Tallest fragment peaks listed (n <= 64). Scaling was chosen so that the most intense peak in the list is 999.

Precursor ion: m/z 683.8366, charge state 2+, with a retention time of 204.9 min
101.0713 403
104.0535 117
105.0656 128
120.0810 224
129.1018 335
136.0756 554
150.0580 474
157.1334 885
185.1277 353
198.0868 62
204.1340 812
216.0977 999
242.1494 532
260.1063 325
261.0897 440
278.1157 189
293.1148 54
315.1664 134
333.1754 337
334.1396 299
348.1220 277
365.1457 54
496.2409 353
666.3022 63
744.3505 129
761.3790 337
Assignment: AIGLENYLQSQM
Reliability: 99%
Modified residues: none | Molecular formula: C59H95N15O20S | Theoretical neutral mass: 1365.6599 Da | Mass error: -0.9 ppm | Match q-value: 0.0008 | Observed mass: 1365.659 Da
Fragment assignments:
216.0977	int QS
157.1334	a2
136.0756	imm Y
242.1494	b3
150.0580	y1
261.0897	y2-NH3
101.0713	imm Q
185.1277	b2
761.3790	b7
260.1063	y2-H2O
348.1220	y3-NH3
278.1157	y2
744.3505	b7-NH3
104.0535	imm M
198.0868	int QS-H2O
365.1457	y3

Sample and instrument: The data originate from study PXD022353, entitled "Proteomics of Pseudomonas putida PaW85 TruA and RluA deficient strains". The sample analysed here came from Pseudomonas putida KT2440. The sample: strain: PaW85 (KT2440 isogenic); material: whole cells; genotype: truA deletion; medium: M9 glucose + casamino acids; time: mid-log phase. The enzyme used for digestion was trypsin. Spectra from LTQ Orbitrap XL.